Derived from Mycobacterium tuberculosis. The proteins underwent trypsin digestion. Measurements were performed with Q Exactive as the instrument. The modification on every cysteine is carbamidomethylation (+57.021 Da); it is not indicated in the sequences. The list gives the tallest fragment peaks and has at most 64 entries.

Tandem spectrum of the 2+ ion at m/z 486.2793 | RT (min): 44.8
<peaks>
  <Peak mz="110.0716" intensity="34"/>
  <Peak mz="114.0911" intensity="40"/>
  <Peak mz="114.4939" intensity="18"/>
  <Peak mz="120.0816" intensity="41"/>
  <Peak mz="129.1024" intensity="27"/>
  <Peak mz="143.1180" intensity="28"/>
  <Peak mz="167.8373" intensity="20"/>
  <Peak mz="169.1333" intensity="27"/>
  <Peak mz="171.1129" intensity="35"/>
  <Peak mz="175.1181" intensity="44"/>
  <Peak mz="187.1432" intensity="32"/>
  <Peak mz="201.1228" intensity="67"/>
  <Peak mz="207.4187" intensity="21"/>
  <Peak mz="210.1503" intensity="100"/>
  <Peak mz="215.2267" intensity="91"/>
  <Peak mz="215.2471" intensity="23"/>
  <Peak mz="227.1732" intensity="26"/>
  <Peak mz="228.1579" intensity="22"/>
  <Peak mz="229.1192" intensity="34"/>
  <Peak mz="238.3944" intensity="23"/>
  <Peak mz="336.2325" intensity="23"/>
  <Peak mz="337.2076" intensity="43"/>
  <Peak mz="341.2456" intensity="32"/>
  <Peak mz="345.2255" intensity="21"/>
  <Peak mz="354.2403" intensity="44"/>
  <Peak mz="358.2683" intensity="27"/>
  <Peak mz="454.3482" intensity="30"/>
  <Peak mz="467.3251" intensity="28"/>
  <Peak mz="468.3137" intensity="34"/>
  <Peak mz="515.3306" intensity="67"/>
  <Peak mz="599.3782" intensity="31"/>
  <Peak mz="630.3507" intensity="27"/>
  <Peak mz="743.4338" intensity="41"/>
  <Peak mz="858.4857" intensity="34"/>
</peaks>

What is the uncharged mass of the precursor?
Using (m/z − 1.00728) × 2, the mass is 970.544 Da.

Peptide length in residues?
9 residues long.

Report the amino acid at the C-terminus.
R, that is, arginine.

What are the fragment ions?
ion	m/z
y1 +R	175.1181
y3 +VA	345.2255
y5 +GI	515.3306
y6 +D	630.3507
y7 +L	743.4338
b2 +LD	229.1192
a2	201.1228

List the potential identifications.
LDLDGIVAR - 99%

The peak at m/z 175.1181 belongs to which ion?
It is y1 at m/z 175.1181: the last residue (R), charge 1+.